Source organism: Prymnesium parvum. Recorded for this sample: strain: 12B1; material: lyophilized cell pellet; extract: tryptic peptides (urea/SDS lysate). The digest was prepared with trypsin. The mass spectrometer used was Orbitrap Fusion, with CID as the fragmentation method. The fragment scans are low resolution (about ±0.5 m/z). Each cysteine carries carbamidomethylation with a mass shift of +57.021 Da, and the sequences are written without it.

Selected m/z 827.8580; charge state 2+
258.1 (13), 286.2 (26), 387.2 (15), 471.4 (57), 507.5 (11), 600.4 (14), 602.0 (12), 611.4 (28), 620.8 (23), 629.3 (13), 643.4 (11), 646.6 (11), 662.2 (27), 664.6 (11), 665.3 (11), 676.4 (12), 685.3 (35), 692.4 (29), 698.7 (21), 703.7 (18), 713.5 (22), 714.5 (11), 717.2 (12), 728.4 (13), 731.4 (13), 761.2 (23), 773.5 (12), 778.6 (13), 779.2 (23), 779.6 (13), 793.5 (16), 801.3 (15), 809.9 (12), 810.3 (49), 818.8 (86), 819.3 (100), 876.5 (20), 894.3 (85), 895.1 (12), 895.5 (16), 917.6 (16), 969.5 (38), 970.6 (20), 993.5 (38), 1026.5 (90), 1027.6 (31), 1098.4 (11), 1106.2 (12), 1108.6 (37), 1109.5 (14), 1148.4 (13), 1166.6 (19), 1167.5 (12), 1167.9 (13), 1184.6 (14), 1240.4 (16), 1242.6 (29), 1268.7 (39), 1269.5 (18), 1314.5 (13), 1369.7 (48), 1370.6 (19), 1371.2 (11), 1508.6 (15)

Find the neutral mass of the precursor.
1653.701 Da [(m/z − 1.00728) × 2].

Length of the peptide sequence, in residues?
A total of 14 residues.

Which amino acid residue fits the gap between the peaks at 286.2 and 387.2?
The spacing comes out at 101.0. That corresponds to threonine (T), residue mass 101.0.

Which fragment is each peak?
  507.5 y4
  692.4 y6 +GQ
  779.2 y7 +S
  894.3 y8 +D
  993.5 y9 +V
  1108.6 y10 +D
  1268.7 y11 +C
  1369.7 y12 +T
  685.3 y12(2+)
  778.6 y13(2+) +W
  286.2 b2 +VW
  387.2 b3 +T
  662.2 b5 +CD
  761.2 b6 +V
  1148.4 b10
  1508.6 b13 +CSL
  258.1 a2
  876.5 b7 or y8-18
  819.3 prec-18(2+)
  1109.5 y10 13C
  1269.5 y11 13C
  1370.6 y12 13C

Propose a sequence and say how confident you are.
VWTCDVDSGQCSLK
Reliability: very high
Other possibilities: -

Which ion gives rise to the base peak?
m/z 819.3 is due to prec-18(2+), that is, the whole peptide after loss of water.

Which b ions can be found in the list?
b2, b3, b5, b6, b10 and b13.

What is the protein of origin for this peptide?
Fibronectin type-III domain-containing protein (AB1Y20_005573, A0AB34J559), residues 975 to 988.

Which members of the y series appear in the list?
y4, y6, y7, y8, y9, y10, y11, y12 and y13.